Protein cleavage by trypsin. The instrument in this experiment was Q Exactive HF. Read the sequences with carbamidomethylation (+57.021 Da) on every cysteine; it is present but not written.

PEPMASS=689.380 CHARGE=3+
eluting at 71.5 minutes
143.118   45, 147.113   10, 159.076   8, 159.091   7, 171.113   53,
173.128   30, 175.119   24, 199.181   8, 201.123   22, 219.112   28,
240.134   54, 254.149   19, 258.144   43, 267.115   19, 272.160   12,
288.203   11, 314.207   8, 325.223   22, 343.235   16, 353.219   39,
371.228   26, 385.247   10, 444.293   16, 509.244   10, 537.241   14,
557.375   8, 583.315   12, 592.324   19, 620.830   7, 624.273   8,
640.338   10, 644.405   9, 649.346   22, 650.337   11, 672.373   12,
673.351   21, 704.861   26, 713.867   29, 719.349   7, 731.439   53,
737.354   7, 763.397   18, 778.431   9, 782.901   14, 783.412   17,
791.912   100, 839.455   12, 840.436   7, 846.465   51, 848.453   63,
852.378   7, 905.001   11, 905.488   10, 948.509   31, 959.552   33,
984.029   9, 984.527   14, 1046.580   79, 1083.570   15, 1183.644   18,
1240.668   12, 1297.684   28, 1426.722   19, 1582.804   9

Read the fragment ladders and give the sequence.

From precursor m/z 689.380 and charge 3+, the neutral mass comes to 2065.118 Da.

y ions read from the C-terminal end; the starting point is water plus a proton (19.018):
y1 175.119: +156.101 = R
y2 288.203: +113.084 = L/I
y? 444.293: +156.090 = a gap, perhaps R, or G + V
y? 557.375: +113.082 = L/I
y? 644.405: +87.030 = S
y? 731.439: +87.034 = S
y? 846.465: +115.026 = D
y? 959.552: +113.087 = L/I
y? 1046.580: +87.028 = S
y? 1183.644: +137.064 = H
y? 1240.668: +57.024 = G
y? 1297.684: +57.016 = G
y? 1426.722: +129.038 = E
y? 1582.804: +156.082 = a gap, perhaps R, or G + V
The last y ion falls 483.32 short of MH+, which corresponds to an unread stretch

We read the b series from the N-terminus, starting from a proton (1.007):
b2 171.113: +170.106 = a gap, perhaps A + V, or G + L/I
b3 258.144: +87.031 = S
b4 371.228: +113.084 = L/I

b 371.228 plus y 1582.804 differs from the neutral mass plus two protons by 113.10 = L/I

That gives {170.106}SLL{156.082}EGGHSLDSSL{156.090}LR; these steps do not settle the rest. Read L as L or I.

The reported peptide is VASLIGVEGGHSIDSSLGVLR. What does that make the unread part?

The gap of 170.106 is VA, calculated 170.106.
The gap of 156.082 is GV, calculated 156.090.
The gap of 156.090 is GV, calculated 156.090.
Whole peptide: calculated 2065.117 Da, measured 2065.118.

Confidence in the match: 99%
Peaks accounted for:
175.119 → y(1)
288.203 → y(2)
444.293 → y(4)
557.375 → y(5)
644.405 → y(6)
731.439 → y(7)
846.465 → y(8)
959.552 → y(9)
1046.580 → y(10)
1183.644 → y(11)
592.324 → y(11)++
1240.668 → y(12)
620.830 → y(12)++
1297.684 → y(13)
649.346 → y(13)++
1426.722 → y(14)
713.867 → y(14)++
763.397 → y(15)++
1582.804 → y(16)
791.912 → y(16)++
848.453 → y(17)++
905.001 → y(18)++
948.509 → y(19)++
984.029 → y(20)++
171.113 → b(2)
258.144 → b(3)
371.228 → b(4)
840.436 → b(18)++
583.315 → y(11)-H2O++
640.338 → y(13)-H2O++
704.861 → y(14)-H2O++
782.901 → y(16)-H2O++
839.455 → y(17)-H2O++
240.134 → b(3)-H2O
353.219 → b(4)-H2O
143.118 → a(2)
343.235 → a(4)
159.076 → int AS
173.128 → int SL-CO
201.123 → int SL
254.149 → int ASL-H2O
272.160 → int ASL
314.207 → int SLI
385.247 → int ASLI
984.527 → y(20)++ M+1